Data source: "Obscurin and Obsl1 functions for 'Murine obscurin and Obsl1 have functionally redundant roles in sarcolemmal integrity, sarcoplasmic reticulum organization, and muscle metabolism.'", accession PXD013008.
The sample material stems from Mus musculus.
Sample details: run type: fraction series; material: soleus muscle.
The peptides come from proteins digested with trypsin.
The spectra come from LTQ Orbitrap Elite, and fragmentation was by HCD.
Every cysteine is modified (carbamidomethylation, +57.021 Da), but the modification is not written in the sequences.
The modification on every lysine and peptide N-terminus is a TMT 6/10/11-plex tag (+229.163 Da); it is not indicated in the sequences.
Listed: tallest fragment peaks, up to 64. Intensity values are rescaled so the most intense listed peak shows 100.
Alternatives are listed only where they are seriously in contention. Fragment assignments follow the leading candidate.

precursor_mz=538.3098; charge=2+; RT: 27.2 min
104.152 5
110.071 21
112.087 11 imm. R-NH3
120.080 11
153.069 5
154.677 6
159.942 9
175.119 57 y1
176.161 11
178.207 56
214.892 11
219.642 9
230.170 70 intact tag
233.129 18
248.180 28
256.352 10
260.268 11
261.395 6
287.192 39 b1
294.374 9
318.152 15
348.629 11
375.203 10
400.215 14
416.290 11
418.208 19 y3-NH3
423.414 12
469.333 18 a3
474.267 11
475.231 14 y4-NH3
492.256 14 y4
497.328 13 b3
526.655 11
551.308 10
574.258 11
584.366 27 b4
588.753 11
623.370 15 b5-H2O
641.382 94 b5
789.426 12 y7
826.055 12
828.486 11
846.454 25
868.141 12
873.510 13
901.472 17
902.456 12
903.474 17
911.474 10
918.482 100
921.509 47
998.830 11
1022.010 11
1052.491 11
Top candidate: GPLSGPYR
Assignment confidence: secure, 98%
Molecular formula: C46[13C]4H79N12[15N]O13
Precursor error: +2.4 ppm
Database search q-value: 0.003
Taxon: Mus musculus
Cleavage: one end was not made by the enzyme